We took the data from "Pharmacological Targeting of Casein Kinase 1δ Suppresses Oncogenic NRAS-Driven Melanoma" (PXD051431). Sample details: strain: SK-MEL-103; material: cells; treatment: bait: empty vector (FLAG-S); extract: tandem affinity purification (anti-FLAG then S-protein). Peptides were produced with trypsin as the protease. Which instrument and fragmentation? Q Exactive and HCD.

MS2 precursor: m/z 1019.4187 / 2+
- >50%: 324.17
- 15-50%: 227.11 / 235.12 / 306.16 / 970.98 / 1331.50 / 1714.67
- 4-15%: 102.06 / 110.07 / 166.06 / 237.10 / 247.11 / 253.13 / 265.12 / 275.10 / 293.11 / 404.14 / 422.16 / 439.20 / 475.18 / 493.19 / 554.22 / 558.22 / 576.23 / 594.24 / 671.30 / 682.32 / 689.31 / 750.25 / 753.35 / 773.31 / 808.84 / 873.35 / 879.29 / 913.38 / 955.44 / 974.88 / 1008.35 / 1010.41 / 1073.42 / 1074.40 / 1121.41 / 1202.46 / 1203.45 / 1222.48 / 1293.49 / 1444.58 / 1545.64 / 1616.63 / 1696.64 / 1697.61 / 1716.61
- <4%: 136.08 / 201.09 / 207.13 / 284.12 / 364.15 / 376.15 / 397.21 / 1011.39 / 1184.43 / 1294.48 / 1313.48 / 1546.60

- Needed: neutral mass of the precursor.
  By the relation M = (m/z − 1.00728) × 2, M is 2036.823 Da.

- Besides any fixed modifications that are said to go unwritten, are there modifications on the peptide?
  Yes; carbamidomethylation on C9 and carbamidomethylation on C10.

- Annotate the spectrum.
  {"a1": 102.06, "imm(H)": 110.07, "imm(Y)": 136.08, "int EA": 201.09, "int PH-CO": 207.13, "y2": 227.11, "int PH": 235.12, "a2": 265.12, "b2-H2O": 275.10, "b2": 293.11, "y3-H2O": 306.16, "y3": 324.17, "int YEA": 364.15, "b3-H2O": 404.14, "b3": 422.16, "y4": 439.20, "b4-H2O": 475.18, "b4": 493.19, "y5": 554.22, "b5-H2O": 576.23, "b5": 594.24, "y6": 682.32, "b6-H2O": 689.31, "y7": 753.35, "y13^2": 773.31, "y14^2": 808.84, "y15^2": 873.35, "y8": 913.38, "b16^2": 974.88, "precursor-H2O^2": 1010.41, "y9": 1073.42, "y10-H2O": 1184.43, "y10": 1202.46, "y11-H2O": 1313.48, "y11": 1331.50, "y12": 1444.58, "y13": 1545.64, "b14-H2O": 1696.64, "b14": 1714.67}

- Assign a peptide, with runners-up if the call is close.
  * EYEATLEEC(cam)C(cam)AKDDPHA, 99%

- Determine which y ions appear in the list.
  y2, y3, y4, y5, y6, y7, y8, y9, y10, y11, y12, y13, y14 and y15.

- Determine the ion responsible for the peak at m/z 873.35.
  The signal at m/z 873.35 corresponds to y15^2, namely the last 15 residues (EATLEECCAKDDPHA), charge 2+.